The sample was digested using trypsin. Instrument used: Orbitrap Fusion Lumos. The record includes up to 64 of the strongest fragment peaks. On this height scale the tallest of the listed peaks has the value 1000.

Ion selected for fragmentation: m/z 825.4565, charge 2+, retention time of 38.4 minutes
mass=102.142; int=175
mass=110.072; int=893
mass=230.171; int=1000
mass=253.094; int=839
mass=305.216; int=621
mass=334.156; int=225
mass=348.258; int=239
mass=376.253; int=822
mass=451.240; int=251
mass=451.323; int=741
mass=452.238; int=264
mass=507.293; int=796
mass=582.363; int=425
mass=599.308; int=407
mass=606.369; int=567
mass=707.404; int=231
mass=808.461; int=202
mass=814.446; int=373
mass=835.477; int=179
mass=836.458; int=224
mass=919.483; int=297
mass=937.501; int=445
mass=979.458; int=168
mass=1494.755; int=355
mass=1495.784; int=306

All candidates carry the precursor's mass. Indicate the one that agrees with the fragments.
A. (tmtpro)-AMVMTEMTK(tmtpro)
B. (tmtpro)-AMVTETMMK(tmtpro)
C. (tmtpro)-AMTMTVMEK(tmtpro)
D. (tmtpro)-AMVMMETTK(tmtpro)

Selected: B, (tmtpro)-AMVTETMMK(tmtpro). Matched b and y fragment ions: 4 for A, 9 for B, 3 for C and 4 for D.

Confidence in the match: secure, 99%
Assigned peaks:
intact tag	305.216
a(1)	348.258
b(1)	376.253
y(1)	451.323
b(2)	507.293
y(2)	582.363
b(3)	606.369
b(4)	707.404
a(5)	808.461
y(4)	814.446
b(5)	836.458
b(6)-18	919.483
b(6)	937.501